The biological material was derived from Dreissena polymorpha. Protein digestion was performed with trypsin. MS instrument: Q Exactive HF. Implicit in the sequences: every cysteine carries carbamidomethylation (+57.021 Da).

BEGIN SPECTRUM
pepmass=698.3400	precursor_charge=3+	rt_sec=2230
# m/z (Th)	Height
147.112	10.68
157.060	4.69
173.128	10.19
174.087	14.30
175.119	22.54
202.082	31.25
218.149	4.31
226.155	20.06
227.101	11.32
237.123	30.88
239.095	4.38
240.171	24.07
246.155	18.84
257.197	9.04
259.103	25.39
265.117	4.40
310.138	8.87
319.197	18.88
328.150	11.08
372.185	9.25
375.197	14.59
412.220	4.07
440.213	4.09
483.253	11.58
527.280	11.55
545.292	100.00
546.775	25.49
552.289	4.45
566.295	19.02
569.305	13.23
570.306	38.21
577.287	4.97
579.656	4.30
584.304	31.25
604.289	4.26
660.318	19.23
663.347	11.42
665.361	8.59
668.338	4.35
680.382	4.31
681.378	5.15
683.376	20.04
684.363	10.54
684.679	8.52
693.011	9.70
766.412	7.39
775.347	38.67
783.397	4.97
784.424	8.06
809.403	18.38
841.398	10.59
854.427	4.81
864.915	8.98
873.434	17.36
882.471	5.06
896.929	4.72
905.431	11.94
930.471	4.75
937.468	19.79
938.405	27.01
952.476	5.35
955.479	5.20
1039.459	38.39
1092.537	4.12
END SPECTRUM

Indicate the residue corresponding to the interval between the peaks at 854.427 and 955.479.
Between the peaks lies a gap of 101.052, matching threonine (T), for which the residue mass is 101.048.

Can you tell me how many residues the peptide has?
A total of 20 residues.

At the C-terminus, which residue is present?
Lysine, symbol K.

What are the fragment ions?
{"545.292": "y5", "775.347": "y7", "1039.459": "y9", "202.082": "b2", "584.304": "int. PKGEAT", "237.123": "int. TY-CO", "938.405": "y8", "259.103": "b3", "226.155": "int. PK", "937.468": "b10-H2O", "660.318": "y6", "319.197": "y3", "174.087": "a2", "483.253": "int. PKGEA", "527.280": "y5-H2O", "227.101": "int. PE", "328.150": "int. PET", "147.112": "y1", "372.185": "b4", "310.138": "int. PET-H2O", "955.479": "b10", "783.397": "b8", "854.427": "b9", "265.117": "int. TY", "218.149": "y2", "412.220": "int. PKGE"}

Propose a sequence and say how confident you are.
1. NSGLPKGEATVTYDDPETAK | 99%